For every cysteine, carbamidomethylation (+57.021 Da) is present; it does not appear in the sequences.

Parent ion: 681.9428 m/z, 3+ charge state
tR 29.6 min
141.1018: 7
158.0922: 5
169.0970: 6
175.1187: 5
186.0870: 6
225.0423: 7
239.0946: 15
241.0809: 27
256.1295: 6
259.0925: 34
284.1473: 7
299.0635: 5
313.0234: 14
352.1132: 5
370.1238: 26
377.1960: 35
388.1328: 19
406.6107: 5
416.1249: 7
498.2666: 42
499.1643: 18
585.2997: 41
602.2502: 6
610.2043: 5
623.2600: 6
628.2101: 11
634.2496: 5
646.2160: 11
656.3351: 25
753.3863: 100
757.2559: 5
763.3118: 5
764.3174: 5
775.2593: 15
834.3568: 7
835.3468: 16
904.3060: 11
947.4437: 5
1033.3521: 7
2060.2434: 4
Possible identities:
- EEEEEEEEEEPASPPER (99%)
PTMs: none; Calculated mass: 2042.8076 Da; Precursor error: -0.5 ppm; Share of listed intensity explained: 79%; Bonds covered: 12 of 16; Organism: Homo sapiens; Neutral mass: 2042.807 Da
Peaks accounted for: 175.12 is y1; 498.27 is y4; 585.30 is y5; 656.34 is y6; 753.39 is y7; 377.20 is y7++; 764.32 is y13++; 259.09 is b2; 388.13 is b3; 646.22 is b5; 775.26 is b6; 904.31 is b7; 1033.35 is b8; 158.09 is y1-NH3; 284.15 is y5-H2O++; 241.08 is b2-H2O; 370.12 is b3-H2O; 499.16 is b4-H2O; 628.21 is b5-H2O; 757.26 is b6-H2O; 141.10 is int. PA-CO; 169.10 is int. PA; 256.13 is int. PAS

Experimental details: The sample was taken from Homo sapiens. Acquired with HCD fragmentation.